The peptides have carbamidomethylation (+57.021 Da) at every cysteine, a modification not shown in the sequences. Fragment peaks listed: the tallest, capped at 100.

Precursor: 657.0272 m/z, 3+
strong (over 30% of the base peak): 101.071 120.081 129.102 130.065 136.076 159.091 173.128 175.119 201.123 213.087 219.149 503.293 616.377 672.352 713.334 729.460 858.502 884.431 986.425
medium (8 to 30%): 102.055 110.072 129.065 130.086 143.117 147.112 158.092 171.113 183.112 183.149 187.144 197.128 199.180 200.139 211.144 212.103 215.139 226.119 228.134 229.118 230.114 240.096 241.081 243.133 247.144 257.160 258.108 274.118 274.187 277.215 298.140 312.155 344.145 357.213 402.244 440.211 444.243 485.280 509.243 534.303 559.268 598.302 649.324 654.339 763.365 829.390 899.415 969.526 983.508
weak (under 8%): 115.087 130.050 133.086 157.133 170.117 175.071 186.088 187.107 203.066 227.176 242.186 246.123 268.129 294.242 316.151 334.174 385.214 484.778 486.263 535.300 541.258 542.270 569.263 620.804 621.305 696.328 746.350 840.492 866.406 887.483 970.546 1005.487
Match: N[+0.9840]SLKDLPDVQELITQVR
ID confidence: confident
Alternatives: none close
Monoisotopic mass: 1968.0528 Da | Precursor mass error: +3.6 ppm | Intensity explained: 41% | Backbone bonds with an ion: 15 of 16 | Source protein: Signal recognition particle subunit SRP68 (SRP68, Q9UHB9) | Precursor neutral mass: 1968.060 Da
Interpreted peaks: 101.071 Imm-Q, 102.055 Imm-E, 158.092 y1-NH3, 175.071 a2, 175.119 y1, 203.066 b2, 257.160 y2-NH3, 274.187 y2, 298.140 b3-H2O, 312.155 internal-PDV, 316.151 b3, 357.213 internal-LKD, 385.214 b7++, 402.244 y3, 440.211 internal-PDVQ, 444.243 b4, 484.778 y8-H2O++, 485.280 y4-H2O, 486.263 y4-NH3, 503.293 y4, 534.303 y9-H2O++, 541.258 b5-H2O, 559.268 b5, 616.377 y5, 620.804 b11++, 621.305 b11++ 13C, 654.339 b6-H2O, 672.352 b6, 729.460 y6, 840.492 y7-H2O, 858.502 y7, 884.431 b8, 969.526 y8-NH3, 983.508 b9

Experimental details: Origin (species): Homo sapiens. Sample details: material: peripheral blood mononuclear cells; treatment: inflammatory stimulation; extract: nuclear proteins; method: Q Exactive LC-MS/MS. Protease for the digest: trypsin. Fragmented by HCD.